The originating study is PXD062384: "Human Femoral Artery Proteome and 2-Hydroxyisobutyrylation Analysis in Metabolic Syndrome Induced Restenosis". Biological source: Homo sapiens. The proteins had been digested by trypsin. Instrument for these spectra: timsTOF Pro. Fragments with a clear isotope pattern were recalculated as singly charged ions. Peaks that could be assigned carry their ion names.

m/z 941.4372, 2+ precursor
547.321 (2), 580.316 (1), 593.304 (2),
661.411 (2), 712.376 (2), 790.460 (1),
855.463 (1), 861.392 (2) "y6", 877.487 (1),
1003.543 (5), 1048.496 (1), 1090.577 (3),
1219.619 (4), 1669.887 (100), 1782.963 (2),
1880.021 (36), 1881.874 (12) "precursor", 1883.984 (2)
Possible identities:
1) LTQEESFSVWDEHFK (0.60)